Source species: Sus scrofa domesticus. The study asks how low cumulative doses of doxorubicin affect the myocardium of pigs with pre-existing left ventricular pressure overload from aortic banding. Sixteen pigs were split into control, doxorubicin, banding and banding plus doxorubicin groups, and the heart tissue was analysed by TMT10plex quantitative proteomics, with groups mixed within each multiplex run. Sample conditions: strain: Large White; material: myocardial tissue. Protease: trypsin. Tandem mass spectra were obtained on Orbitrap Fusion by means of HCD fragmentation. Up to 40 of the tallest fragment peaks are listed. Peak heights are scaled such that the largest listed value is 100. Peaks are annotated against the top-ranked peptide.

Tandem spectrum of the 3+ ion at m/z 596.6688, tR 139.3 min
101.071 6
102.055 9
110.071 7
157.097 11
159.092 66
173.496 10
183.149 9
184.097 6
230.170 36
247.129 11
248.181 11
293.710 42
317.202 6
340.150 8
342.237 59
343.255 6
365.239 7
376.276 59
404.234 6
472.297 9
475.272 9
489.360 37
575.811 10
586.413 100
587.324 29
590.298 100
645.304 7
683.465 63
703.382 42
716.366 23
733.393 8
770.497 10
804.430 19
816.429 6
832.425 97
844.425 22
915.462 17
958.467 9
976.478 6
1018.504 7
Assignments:
- 102.055: imm(E)
- 159.092: imm(W)
- 230.170: cleaved tag
- 293.710: y3^2+
- 317.202: b1
- 342.237: y4^2+
- 376.276: y1
- 404.234: b2
- 475.272: b3
- 489.360: y2
- 586.413: y3
- 590.298: b4
- 683.465: y4
- 703.382: b5
- 770.497: y5
- 804.430: a6
- 832.425: b6
- 1018.504: b7
Putative peptide: [TMT6plex]-SSADLEWSPPLK[TMT6plex] (high)
PTMs: a TMT 6/10/11-plex tag on the N-terminus and a TMT 6/10/11-plex tag on K12
Molecular formula: C76[13C]8H132N16[15N]2O24
Theoretical neutral mass: 1786.9871 Da
Cleavages seen: 11 of 11
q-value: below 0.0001
Observed mass: 1786.985 Da
Residues whose order the peaks leave open: none